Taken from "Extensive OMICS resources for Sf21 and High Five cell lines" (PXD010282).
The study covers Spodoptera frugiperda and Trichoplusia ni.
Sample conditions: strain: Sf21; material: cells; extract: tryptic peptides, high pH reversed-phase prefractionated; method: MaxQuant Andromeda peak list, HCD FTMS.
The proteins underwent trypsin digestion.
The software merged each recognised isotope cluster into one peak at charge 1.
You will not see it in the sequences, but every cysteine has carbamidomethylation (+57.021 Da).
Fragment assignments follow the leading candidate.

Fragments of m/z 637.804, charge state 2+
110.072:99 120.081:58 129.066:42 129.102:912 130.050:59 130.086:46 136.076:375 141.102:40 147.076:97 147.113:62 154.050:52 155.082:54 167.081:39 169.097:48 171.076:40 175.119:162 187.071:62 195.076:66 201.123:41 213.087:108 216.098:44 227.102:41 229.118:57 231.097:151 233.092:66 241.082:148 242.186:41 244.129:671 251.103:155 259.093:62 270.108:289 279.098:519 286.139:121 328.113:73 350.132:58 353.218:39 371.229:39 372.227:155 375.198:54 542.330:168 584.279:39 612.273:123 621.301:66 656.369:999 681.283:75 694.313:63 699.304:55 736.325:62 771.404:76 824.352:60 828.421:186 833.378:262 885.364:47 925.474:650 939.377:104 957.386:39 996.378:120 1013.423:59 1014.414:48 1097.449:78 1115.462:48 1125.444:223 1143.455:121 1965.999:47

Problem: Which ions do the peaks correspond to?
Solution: 175.119 [y1 +R], 375.198 [y3 +AE], 656.369 [y6 +PAL], 771.404 [y7 +D], 828.421 [y8 +G], 925.474 [y9 +P], 279.098 [b2 +YD], 350.132 [b3 +A], 251.103 [a2], 270.108 [PGD internal], 353.218 [PALA internal], 136.076 [immonium Y]

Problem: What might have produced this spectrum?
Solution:
* YDAPGDPALAER, probability 0.99

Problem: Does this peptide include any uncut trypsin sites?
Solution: No site was missed.

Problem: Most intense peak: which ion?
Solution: m/z 656.369 = y6; the last 6 residues (PALAER), charge 1+.

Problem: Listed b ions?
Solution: b2 and b3.

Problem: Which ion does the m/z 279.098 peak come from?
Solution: m/z 279.098 is labelled b2, which refers to the first 2 residues (YD), charge 1+.